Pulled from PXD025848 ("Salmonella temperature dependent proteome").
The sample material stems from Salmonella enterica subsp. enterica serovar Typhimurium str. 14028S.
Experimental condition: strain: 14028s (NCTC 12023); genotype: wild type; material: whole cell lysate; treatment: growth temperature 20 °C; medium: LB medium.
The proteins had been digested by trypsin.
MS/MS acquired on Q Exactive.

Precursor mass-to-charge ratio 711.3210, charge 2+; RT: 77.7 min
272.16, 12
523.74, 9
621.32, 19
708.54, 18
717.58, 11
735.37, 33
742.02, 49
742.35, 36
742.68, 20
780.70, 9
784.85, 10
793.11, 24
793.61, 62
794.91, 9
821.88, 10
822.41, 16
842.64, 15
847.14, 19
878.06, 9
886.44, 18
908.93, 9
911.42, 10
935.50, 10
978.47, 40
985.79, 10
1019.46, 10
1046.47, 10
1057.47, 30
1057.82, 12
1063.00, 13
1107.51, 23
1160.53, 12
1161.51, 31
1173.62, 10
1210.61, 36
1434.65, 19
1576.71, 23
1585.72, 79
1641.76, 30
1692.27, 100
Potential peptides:
1. GEQEGWNPEFTK (0.90)
Calculated mass: 1420.6259 Da | Measured neutral mass: 1420.627 Da
Identified fragments: {"y5+": 621.32, "y6+": 735.37, "y8+": 978.47, "y9+": 1107.51}